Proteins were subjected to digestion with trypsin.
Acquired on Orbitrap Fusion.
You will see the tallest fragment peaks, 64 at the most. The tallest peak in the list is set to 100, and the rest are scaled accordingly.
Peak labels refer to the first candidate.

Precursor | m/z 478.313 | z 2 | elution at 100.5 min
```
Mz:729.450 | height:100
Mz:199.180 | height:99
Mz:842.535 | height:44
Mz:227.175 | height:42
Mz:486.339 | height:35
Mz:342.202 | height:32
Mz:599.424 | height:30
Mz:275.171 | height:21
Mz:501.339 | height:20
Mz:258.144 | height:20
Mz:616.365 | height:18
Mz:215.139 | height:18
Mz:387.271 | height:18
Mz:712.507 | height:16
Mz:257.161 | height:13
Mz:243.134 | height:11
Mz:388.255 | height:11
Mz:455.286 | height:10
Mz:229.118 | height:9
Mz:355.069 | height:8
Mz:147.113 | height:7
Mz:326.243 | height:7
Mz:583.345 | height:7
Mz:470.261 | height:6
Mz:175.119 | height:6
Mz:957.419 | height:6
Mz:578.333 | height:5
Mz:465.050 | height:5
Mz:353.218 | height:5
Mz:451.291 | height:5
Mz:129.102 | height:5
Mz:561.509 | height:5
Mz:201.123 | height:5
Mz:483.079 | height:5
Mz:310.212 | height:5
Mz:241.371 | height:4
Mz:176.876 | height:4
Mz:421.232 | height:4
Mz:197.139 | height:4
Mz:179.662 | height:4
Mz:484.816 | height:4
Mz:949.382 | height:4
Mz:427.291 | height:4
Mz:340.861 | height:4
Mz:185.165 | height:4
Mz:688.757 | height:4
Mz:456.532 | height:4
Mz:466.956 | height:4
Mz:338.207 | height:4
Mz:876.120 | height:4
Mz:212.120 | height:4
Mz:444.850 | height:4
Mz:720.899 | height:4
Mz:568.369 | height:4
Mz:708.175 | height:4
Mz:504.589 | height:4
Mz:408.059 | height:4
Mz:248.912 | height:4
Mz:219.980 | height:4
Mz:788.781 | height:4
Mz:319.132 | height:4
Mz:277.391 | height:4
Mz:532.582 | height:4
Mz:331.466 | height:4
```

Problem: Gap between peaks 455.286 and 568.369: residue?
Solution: The residue matching the gap of 113.083 is leucine or isoleucine (L/I), residue mass 113.084.

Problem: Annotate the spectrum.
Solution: 147.113 [y1 +K], 275.171 [y2 +Q], 388.255 [y3 +L], 501.339 [y4 +L], 616.365 [y5 +D], 729.450 [y6 +L], 842.535 [y7 +L], 227.175 [b2 +IL], 455.286 [b4 +LD], 568.369 [b5 +L], 129.102 [y1-H2O], 257.161 [y2-H2O], 258.144 [y2-NH3], 199.180 [a2], 427.291 [a4], 201.123 [int(LD-CO)], 229.118 [int(LD)], 342.202 [int(LLD)], 470.261 [int(DLLQ)]

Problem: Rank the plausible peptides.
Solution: ILLDLLQK
How sure: firm, 99%
Runners-up: nothing close
Looks chimeric with: ELILVIVR, 2+, precursor 477.82. Ions: 175.119 [y1], 243.134 [b2], 387.271 [y3], 486.339 [y4], 599.424 [y5], 712.507 [y6]